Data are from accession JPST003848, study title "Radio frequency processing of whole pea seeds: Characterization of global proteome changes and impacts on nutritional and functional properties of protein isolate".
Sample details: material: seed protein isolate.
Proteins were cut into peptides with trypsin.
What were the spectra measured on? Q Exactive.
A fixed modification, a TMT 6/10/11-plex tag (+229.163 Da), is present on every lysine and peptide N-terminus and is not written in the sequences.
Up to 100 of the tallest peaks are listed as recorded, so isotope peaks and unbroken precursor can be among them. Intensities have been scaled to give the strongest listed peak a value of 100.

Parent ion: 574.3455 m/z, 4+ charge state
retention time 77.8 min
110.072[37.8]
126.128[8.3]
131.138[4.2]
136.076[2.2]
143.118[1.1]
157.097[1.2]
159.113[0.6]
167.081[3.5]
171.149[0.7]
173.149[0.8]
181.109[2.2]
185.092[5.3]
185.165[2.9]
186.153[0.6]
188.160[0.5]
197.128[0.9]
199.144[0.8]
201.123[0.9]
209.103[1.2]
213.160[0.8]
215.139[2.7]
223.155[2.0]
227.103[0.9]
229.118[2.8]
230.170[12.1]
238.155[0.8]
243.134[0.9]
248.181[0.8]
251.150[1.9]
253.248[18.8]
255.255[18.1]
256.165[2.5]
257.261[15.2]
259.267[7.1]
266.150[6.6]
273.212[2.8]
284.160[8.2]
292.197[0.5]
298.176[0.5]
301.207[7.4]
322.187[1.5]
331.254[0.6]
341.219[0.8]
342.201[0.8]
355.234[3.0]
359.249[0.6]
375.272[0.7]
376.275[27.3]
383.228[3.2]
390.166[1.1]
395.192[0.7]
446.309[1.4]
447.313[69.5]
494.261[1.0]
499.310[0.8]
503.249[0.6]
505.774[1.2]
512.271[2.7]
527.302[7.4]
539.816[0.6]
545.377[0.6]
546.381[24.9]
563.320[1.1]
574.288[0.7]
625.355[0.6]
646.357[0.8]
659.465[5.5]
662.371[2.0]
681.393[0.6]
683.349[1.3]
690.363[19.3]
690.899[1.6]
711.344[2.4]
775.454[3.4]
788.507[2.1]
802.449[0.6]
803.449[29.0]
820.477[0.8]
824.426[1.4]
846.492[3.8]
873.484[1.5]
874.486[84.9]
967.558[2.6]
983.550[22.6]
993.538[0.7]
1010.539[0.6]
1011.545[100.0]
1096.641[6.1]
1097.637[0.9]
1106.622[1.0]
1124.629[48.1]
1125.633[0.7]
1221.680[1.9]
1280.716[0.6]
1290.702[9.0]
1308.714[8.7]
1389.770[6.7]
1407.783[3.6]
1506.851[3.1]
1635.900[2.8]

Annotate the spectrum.
m/z 1011.545: b7
m/z 874.486: b6
m/z 447.313: y2
m/z 1124.629: b8
m/z 110.072: imm(H)
m/z 803.449: b5
m/z 376.275: y1
m/z 546.381: y3
m/z 983.550: a7
m/z 690.363: b4
m/z 230.170: intact tag
m/z 1290.702: b10-H2O
m/z 1308.714: b10
m/z 126.128: reporter
m/z 284.160: int. PSV
m/z 527.302: b3
m/z 301.207: b1
m/z 1389.770: b11-H2O
m/z 266.150: int. PSV-H2O
m/z 1096.641: a8
m/z 659.465: y4
m/z 185.092: int. PS
m/z 131.138: reporter
m/z 846.492: a6
m/z 1407.783: b11
m/z 167.081: int. PS-H2O
m/z 775.454: a5
m/z 383.228: int. PSVV
m/z 1506.851: b12
m/z 185.165: int. LV-CO
m/z 1635.900: b13
m/z 273.212: a1
m/z 229.118: int. VE
m/z 215.139: int. EL-CO
m/z 512.271: int. PSVVE
m/z 711.344: int. PEYLAH
m/z 181.109: int. AH-CO
m/z 136.076: imm(Y)
m/z 788.507: y5
m/z 223.155: int. HI-CO
m/z 662.371: a4
m/z 1221.680: b9
m/z 251.150: int. HI
m/z 322.187: int. LAH
m/z 209.103: int. AH
m/z 157.097: int. PS-CO
m/z 390.166: int. PEY
m/z 1106.622: b8-H2O
m/z 1097.637: a8+i
m/z 227.103: int. PE
m/z 201.123: int. VE-CO
m/z 243.134: int. EL
m/z 499.310: a3
m/z 199.144: int. VV
m/z 213.160: int. LV
m/z 342.201: int. VEL
m/z 574.288: int. PEYLA
m/z 1125.633: b8+i
m/z 171.149: int. VV-CO
m/z 993.538: b7-H2O
m/z 503.249: int. PEYL
m/z 359.249: y1-NH3
m/z 1280.716: a10
m/z 625.355: int. PSVVEL
m/z 298.176: int. IPS

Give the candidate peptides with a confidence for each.
APEYLAHIPSVVELVAK, probability 99%

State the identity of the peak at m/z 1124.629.
The peak at m/z 1124.629 is the ion b8, which here means the first 8 residues (APEYLAHI), charge 1+.

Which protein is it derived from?
Protein DJ-1 D (KIW84_054138, A0A9D4WV12, Pisum sativum), residues 91 to 107.